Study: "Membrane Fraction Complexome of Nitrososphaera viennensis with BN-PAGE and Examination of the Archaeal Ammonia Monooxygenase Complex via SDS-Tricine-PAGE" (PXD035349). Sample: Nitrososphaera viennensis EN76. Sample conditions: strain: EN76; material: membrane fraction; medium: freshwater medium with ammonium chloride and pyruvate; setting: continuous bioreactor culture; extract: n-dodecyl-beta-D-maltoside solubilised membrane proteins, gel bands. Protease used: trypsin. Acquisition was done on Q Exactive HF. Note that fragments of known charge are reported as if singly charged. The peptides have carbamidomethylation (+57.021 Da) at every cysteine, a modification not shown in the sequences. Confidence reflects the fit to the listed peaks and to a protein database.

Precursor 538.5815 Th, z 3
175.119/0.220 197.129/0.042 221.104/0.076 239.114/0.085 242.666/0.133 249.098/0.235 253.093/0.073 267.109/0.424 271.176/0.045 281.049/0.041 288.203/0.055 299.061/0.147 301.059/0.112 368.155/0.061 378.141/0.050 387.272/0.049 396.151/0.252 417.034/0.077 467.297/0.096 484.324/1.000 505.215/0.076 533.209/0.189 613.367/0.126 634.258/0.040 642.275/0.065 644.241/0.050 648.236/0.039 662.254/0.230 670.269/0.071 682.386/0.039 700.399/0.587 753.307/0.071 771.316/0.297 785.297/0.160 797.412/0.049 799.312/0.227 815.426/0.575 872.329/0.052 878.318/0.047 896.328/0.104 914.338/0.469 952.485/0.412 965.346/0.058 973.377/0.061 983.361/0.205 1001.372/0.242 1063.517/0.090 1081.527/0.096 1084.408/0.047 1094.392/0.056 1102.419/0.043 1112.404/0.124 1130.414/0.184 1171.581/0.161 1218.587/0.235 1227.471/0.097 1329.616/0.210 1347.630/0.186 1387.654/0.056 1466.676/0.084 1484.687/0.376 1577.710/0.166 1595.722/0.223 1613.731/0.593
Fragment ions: -
Candidate: unassigned
Measured neutral mass: 1612.723 Da